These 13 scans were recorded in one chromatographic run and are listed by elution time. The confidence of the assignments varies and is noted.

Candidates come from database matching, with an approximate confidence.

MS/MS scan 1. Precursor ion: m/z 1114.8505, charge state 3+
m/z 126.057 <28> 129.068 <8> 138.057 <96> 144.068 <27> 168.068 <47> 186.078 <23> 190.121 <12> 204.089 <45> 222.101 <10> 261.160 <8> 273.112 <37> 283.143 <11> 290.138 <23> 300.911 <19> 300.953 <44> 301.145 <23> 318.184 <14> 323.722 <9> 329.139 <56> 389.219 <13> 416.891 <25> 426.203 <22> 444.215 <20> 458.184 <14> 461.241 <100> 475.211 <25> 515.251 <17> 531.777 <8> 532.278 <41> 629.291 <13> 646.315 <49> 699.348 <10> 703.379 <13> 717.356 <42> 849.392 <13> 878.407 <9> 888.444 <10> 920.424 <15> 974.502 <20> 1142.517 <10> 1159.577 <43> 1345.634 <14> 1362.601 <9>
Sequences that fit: no reliable match

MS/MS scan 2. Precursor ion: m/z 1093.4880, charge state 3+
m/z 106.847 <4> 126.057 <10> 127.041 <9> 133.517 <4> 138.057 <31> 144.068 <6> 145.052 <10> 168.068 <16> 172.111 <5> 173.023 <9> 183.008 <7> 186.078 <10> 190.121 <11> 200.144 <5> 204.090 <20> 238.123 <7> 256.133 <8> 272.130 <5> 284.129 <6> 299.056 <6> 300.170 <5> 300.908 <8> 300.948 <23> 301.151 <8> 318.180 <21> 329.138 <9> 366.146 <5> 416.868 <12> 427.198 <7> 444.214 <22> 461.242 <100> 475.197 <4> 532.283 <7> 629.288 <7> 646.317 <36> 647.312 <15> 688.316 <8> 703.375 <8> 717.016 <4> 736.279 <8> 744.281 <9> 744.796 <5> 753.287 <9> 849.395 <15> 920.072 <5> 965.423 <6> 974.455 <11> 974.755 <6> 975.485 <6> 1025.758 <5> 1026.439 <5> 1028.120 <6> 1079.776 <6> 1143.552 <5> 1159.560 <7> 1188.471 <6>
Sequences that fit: no peptide assigned

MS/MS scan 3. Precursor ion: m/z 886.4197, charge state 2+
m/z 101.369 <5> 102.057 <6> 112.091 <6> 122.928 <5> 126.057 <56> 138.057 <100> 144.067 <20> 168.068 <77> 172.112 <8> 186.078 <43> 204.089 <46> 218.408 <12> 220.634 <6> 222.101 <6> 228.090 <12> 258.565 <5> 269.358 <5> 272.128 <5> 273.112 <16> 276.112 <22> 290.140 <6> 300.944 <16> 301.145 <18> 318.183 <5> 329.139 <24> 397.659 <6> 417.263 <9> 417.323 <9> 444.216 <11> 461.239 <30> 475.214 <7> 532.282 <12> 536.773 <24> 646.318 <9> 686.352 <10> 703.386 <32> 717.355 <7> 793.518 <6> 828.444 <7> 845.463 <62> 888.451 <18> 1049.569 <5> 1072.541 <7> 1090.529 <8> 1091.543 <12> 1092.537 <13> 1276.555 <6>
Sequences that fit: unidentified

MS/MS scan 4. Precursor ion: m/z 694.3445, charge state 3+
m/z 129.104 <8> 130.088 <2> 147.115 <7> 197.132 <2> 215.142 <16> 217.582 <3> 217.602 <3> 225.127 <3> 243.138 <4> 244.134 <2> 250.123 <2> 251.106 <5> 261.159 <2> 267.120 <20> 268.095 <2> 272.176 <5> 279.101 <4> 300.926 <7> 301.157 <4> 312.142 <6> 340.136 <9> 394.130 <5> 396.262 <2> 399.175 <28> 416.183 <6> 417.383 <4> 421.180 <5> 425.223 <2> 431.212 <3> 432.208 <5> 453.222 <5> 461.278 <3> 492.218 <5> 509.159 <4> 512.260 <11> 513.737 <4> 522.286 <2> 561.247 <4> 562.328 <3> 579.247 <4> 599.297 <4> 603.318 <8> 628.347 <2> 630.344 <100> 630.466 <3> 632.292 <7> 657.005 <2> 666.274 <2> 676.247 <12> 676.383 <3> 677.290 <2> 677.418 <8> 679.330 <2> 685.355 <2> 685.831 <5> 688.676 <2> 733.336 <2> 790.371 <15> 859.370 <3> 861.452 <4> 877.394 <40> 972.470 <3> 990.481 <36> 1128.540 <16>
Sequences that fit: not identified

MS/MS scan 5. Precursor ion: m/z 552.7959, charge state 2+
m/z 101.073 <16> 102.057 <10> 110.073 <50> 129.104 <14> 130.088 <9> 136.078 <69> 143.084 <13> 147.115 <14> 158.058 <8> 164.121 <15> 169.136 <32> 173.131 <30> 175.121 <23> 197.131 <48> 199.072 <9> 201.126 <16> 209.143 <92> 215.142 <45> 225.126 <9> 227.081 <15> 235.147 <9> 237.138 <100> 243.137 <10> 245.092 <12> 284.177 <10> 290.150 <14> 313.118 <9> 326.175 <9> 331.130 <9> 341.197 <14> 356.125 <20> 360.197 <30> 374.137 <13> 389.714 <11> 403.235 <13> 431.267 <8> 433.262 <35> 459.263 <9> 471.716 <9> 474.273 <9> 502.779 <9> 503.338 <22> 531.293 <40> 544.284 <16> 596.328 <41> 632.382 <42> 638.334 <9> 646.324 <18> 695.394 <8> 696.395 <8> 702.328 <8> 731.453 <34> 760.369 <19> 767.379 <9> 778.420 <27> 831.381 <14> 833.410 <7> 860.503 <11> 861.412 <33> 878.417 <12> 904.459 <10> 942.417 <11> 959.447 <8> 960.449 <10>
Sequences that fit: no confident match

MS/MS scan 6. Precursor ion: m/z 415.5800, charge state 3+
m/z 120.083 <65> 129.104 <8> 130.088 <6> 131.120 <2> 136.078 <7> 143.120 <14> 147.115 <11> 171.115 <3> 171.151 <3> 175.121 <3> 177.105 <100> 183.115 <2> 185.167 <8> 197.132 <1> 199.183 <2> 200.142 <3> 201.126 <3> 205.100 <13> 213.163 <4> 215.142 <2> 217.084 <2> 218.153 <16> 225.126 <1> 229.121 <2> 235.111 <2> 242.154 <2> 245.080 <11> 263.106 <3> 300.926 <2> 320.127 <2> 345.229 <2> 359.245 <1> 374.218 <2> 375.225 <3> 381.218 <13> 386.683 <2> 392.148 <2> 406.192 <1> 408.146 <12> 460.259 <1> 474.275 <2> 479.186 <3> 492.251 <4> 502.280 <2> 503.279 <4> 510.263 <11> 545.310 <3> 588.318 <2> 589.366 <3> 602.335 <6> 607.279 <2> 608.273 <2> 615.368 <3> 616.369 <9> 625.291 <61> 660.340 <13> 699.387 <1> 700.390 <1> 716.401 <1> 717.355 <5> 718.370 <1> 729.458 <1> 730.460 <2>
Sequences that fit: none found

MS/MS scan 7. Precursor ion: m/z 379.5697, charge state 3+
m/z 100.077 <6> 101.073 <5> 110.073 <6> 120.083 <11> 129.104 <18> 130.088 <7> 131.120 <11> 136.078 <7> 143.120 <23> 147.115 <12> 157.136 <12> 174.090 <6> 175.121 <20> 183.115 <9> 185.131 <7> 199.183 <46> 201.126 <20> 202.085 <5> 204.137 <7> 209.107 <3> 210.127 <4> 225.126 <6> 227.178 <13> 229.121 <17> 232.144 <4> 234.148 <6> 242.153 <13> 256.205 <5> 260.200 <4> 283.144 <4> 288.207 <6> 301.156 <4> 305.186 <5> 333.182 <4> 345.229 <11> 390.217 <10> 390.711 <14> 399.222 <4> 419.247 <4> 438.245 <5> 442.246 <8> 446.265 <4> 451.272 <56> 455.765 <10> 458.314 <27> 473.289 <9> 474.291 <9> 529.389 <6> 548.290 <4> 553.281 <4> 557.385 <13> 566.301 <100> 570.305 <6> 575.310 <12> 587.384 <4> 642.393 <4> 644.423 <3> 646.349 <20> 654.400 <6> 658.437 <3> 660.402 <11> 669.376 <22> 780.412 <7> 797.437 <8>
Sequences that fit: no reliable match

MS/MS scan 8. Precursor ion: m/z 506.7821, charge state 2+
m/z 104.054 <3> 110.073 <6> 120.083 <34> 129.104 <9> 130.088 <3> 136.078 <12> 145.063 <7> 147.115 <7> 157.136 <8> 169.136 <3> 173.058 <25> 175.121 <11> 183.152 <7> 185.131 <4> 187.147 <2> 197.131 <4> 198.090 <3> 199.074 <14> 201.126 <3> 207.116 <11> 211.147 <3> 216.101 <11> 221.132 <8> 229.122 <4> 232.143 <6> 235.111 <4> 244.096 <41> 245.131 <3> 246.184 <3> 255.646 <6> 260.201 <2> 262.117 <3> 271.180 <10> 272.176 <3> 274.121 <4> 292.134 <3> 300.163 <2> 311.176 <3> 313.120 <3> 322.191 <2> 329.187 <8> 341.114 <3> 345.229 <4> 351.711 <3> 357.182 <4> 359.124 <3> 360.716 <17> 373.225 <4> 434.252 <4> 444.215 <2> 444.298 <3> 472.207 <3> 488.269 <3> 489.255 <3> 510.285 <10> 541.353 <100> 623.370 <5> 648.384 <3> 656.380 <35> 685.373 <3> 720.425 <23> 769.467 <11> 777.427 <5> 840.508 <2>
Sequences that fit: unidentified

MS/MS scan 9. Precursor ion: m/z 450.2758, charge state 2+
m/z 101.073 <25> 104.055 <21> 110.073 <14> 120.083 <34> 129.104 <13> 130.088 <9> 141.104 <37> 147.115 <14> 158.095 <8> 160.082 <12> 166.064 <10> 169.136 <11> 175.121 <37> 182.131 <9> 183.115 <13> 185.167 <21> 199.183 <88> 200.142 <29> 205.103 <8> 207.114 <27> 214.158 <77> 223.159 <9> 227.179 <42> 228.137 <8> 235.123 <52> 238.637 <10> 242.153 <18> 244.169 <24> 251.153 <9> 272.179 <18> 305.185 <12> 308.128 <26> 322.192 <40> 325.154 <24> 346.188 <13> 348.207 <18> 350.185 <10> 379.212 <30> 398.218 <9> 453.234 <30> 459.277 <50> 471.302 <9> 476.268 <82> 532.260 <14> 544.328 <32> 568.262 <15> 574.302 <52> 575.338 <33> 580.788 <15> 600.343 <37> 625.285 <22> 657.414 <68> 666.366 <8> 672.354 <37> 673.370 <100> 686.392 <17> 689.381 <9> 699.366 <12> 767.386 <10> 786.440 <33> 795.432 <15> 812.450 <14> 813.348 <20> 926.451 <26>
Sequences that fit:
#1 LLVDLGNR (0.85)
Assignments:
175.12,y1
346.19,y3
459.28,y4
574.30,y5
673.37,y6
227.18,b2
158.10,y1-17
199.18,a2

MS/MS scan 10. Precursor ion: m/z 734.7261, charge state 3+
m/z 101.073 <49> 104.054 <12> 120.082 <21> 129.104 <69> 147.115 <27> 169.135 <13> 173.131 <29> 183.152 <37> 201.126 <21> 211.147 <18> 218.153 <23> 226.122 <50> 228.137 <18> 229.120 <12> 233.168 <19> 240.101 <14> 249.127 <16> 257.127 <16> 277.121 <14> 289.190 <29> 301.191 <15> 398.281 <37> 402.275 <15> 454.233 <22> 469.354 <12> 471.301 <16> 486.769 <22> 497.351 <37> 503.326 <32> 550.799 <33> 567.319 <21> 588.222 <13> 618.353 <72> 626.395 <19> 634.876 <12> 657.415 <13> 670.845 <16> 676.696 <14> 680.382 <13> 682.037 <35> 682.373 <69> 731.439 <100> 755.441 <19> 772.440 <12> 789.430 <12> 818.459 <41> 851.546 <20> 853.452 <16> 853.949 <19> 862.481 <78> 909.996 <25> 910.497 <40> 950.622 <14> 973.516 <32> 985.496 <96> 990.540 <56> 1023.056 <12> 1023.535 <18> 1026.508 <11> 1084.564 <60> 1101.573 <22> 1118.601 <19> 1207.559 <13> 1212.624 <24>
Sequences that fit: not identified

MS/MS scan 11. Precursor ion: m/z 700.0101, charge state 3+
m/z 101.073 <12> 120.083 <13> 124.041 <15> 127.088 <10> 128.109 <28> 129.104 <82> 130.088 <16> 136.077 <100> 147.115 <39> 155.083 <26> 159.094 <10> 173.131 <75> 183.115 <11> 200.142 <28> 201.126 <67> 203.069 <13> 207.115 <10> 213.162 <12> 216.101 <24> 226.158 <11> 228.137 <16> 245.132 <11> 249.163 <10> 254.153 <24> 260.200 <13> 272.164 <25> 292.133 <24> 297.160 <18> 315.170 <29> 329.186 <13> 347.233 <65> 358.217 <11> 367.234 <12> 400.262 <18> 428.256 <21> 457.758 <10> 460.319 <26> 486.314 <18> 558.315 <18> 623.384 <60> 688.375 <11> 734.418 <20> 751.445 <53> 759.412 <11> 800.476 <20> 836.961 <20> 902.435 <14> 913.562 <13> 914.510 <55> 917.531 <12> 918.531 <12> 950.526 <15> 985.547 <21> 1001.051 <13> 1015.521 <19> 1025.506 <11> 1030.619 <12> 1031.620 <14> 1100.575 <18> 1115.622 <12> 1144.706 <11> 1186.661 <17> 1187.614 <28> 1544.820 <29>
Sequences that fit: no peptide assigned

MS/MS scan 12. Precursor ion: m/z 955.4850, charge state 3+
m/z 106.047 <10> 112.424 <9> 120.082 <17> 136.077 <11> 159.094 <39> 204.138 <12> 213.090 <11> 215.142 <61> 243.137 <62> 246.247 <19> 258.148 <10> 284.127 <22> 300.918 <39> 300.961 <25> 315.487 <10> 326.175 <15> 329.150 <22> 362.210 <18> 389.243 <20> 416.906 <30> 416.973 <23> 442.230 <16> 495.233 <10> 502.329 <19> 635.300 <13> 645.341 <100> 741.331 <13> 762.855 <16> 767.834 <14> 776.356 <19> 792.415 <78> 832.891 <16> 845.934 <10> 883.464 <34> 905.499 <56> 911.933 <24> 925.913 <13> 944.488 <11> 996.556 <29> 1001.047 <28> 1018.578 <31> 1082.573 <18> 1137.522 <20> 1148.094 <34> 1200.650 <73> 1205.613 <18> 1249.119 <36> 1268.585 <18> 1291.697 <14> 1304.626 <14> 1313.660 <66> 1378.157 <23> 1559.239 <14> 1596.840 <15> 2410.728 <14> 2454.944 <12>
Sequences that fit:
#1 VDNLQANHQM[Oxidation]TPDAIGFIMSYIIEK (0.90)
Assignments:
389.24,y3
502.33,y4
883.46,y7
996.56,y8
1200.65,y10
1596.84,y14
329.15,b3
442.23,b4
1268.59,b11
776.36,b14^2
832.89,b15^2
258.15,y2-18
767.83,b14-17^2
284.13,int(PDA)
495.23,int(IMSY)
120.08,Imm-F
136.08,Imm-Y

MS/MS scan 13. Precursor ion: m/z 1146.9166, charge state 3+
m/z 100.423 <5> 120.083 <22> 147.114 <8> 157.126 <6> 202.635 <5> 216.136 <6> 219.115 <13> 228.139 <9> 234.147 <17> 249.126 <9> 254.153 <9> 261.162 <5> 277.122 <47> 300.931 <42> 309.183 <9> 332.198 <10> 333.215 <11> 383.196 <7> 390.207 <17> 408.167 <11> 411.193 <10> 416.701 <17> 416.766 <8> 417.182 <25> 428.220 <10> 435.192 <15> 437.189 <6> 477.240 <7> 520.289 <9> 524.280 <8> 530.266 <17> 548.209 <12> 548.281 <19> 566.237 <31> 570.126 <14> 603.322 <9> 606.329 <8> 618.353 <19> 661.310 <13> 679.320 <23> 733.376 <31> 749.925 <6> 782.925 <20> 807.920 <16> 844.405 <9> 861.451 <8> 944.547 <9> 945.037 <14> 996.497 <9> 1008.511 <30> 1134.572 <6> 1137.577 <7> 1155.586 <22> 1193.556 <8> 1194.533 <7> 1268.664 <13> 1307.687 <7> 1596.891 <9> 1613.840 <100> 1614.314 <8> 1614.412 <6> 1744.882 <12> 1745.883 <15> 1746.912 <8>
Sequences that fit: none found

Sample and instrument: Proteolysis: trypsin. Instrument: Q Exactive HF-X, HCD.